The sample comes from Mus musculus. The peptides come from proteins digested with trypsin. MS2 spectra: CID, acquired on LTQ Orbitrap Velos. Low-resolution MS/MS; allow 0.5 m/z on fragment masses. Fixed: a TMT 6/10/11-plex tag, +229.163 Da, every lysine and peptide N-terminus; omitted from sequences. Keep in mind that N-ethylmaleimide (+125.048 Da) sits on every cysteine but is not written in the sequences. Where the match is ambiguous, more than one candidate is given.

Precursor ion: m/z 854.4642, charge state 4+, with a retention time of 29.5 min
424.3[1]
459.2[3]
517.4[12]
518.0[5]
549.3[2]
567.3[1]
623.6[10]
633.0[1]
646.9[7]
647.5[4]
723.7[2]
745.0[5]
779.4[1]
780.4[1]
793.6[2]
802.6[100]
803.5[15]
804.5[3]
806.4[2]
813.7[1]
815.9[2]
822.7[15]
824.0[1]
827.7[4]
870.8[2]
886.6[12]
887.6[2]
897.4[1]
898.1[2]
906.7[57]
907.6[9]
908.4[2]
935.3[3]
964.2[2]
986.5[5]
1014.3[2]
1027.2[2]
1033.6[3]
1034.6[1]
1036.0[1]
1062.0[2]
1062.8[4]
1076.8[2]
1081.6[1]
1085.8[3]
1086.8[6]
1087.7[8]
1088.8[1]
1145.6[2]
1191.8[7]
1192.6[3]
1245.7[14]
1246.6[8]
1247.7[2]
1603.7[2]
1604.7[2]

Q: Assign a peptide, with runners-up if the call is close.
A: GGDMSEEKPVDPAPTTVPDGENKK, 99%

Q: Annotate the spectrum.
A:
459.2	b3
517.4	y5++
623.6	y7++
646.9	b8++
745.0	b10++
802.6	b11++
822.7	y11++
827.7	y17+++
886.6	b13++
906.7	y13++
935.3	b7
986.5	y21+++
1027.2	b16-H2O++
1033.6	y5
1034.6	y5 isotope
1062.0	y16++
1085.8	b17++
1191.8	b19++
1245.7	y7
1246.6	y7 isotope